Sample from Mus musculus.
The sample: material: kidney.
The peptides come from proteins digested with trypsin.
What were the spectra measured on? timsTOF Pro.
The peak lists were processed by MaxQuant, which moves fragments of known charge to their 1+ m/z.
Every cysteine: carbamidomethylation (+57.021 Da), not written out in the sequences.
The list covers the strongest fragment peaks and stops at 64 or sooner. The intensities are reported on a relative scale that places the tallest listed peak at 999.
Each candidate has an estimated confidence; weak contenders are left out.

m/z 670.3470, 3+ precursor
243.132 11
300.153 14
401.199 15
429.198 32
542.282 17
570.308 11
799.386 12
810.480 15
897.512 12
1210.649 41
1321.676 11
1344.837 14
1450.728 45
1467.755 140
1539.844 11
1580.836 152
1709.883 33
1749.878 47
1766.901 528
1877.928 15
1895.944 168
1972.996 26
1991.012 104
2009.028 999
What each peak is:
- y6, 810.480
- y7 +S, 897.512
- y9^2 +NQ, 570.308
- y10 +A, 1210.649
- y12 +QE, 1467.755
- y13 +L, 1580.836
- y14 +E, 1709.883
- y15 +G, 1766.901
- y16 +E, 1895.944
- b2 +LE, 243.132
- b3 +G, 300.153
- b4 +E, 429.198
- b5 +L, 542.282
- b7 +QE, 799.386
- y11-H2O, 1321.676
- y12-NH3, 1450.728
- y15-NH3, 1749.878
- y16-H2O, 1877.928
- precursor, 2009.028
Peptide: LEGELQEANQSHQALK[+86.0368]K
Confidence: probable, 85%
Other contenders: none close
Modifications: hydroxyisobutyrylation on K16
Formula: C85H141N25O31
Calculated monoisotopic mass: 2008.0225 Da
Error: -1.7 ppm
Matched intensity: 93%
Protein match: V-type proton ATPase 116 kDa subunit a 4 (Atp6v0a4, Q920R6)
Protein positions: 103-119
Organism: Mus musculus
Precursor neutral mass: 2008.019 Da